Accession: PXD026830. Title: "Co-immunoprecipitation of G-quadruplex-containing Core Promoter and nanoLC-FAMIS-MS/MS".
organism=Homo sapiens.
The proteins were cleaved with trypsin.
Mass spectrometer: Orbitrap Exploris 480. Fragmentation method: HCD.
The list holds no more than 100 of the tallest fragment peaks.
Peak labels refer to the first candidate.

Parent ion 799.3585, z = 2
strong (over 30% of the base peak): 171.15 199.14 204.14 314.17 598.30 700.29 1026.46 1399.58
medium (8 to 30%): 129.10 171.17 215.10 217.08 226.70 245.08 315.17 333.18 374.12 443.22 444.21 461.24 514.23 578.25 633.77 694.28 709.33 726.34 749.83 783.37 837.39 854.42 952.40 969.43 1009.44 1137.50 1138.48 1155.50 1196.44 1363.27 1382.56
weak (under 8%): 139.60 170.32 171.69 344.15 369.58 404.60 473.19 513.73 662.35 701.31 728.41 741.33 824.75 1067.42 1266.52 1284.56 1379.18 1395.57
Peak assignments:
- 204.14: y2
- 333.18: y3
- 461.24: y4
- 598.30: y5
- 726.34: y6
- 854.42: y7
- 969.43: y8
- 1026.46: y9
- 513.73: y9 2+
- 1155.50: y10
- 578.25: y10 2+
- 1284.56: y11
- 1399.58: y12
- 700.29: y12 2+
- 749.83: y13 2+
- 199.14: b2
- 314.17: b3
- 443.22: b4
- 1137.50: b10
- 129.10: y1-H2O
- 315.17: y3-H2O
- 444.21: y4-NH3
- 709.33: y6-NH3
- 837.39: y7-NH3
- 952.40: y8-NH3
- 1009.44: y9-NH3
- 1138.48: y10-NH3
- 1266.52: y11-H2O
- 633.77: y11-H2O 2+
- 1382.56: y12-NH3
- 171.15: a2
- 215.10: internal-VD
- 217.08: internal-DE-CO
- 245.08: internal-DE
- 374.12: internal-DEE
- 473.19: internal-VDEE
- 514.23: y9 2+ isotope
Putative peptide: VVDEEGDQQHQEGK
Assignment confidence: very strong, 99%
Modifications: none | Elemental formula: C64H100N20O28 | Precursor error: +0.5 ppm | Bonds covered: 12 of 13 | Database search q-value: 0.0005 | Observed mass: 1596.702 Da | Specificity: one end was not made by the enzyme